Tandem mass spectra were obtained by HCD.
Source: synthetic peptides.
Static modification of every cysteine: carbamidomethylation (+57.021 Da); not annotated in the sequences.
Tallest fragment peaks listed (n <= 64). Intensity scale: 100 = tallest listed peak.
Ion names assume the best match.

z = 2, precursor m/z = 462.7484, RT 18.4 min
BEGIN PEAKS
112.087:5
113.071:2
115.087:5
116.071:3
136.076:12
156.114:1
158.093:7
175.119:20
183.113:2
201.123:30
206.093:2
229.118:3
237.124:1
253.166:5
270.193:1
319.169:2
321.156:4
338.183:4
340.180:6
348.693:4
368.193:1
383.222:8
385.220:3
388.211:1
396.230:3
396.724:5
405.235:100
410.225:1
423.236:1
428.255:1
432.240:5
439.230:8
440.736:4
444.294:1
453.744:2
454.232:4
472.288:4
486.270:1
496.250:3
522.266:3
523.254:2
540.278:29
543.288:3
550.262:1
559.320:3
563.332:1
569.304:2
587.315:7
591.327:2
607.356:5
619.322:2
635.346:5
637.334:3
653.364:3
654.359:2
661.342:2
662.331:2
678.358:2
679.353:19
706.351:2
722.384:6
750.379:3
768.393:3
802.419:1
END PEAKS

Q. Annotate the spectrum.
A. 112.087 = immonium R-NH3 | 136.076 = immonium Y | 158.093 = y1-NH3 | 175.119 = y1 | 201.123 = a2 | 229.118 = b2 | 270.193 = internal-LR | 321.156 = y2-NH3 | 338.183 = y2 | 340.180 = y5-NH3^2 | 348.693 = y5^2 | 368.193 = b3-NH3 | 385.220 = b3 | 396.230 = y6-H2O^2 | 396.724 = y6-NH3^2 | 405.235 = y6^2 | 439.230 = y3 | 453.744 = p-H2O^2 | 454.232 = p-NH3^2 | 472.288 = internal-LRTT | 486.270 = b4 | 522.266 = y4-H2O | 523.254 = y4-NH3 | 540.278 = y4 | 559.320 = a5 | 569.304 = b5-H2O | 587.315 = b5 | 679.353 = y5-NH3 | 722.384 = a6 | 750.379 = b6

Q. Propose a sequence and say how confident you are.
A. {"DLRTTYR": 0.99}

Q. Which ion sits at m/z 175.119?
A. m/z 175.119 is y1: the last residue (R), charge 1+.

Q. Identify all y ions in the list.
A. y1, y2, y3, y4, y5 and y6.

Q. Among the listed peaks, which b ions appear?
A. b2, b3, b4, b5 and b6.